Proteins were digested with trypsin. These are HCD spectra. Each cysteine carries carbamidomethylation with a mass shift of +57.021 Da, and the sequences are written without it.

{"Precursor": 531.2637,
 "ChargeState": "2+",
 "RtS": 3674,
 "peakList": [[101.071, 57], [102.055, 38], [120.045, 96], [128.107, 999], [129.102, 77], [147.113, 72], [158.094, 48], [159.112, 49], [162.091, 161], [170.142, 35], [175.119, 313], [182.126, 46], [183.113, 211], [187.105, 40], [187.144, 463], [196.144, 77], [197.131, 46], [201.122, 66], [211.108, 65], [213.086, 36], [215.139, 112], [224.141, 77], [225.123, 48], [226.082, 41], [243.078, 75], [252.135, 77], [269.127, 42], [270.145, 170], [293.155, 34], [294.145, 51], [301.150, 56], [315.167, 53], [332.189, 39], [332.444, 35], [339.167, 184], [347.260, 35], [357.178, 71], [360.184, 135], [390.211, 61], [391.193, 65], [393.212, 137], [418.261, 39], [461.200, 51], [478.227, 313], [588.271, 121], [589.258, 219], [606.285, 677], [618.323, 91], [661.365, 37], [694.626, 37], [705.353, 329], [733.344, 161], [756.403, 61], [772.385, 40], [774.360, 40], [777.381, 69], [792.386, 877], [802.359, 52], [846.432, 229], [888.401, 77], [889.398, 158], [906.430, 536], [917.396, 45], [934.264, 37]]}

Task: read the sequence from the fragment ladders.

Since the precursor at m/z 531.2637 has charge 2+, its neutral mass is 1060.513 Da.

y ions: C-terminus first, starting mass water plus a proton (19.018):
y1 175.119: +156.101 = R
y3 391.193: +216.074 = a gap that fits D + T, or E + S (order open)
y4 478.227: +87.034 = S
y5 606.285: +128.058 = Q
y6 705.353: +99.068 = V
y7 792.386: +87.033 = S
y8 906.430: +114.044 = N
How far from the last y ion to MH+? 155.09 = L/I with the terminal +42.01

Beginning at a proton (1.007), read the b ions from the N-terminus:
b ion 270.145: +269.138 = unidentified residues
b ion 357.178: +87.033 = S

Putting the steps together: (ac)-LNSVQS[216.074 Da]R. This is not a full sequence. L is written for L/I.

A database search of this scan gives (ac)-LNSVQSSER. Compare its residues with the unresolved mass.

SE weighs 216.075, for the gap of 216.074.
Its calculated mass is 1060.515 Da, and the precursor gives 1060.513.

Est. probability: 0.99
Identified fragments:
* 101.071 = imm. Q
* 102.055 = imm. E
* 128.107 = a_1
* 158.094 = y_1-NH3
* 175.119 = y_1
* 252.135 = b_2-H2O
* 270.145 = b_2
* 301.150 = int NSV
* 315.167 = int SVQ
* 339.167 = b_3-H2O
* 357.178 = b_3
* 391.193 = y_3
* 461.200 = y_4-NH3
* 478.227 = y_4
* 588.271 = y_5-H2O
* 589.258 = y_5-NH3
* 606.285 = y_5
* 705.353 = y_6
* 792.386 = y_7
* 889.398 = y_8-NH3
* 906.430 = y_8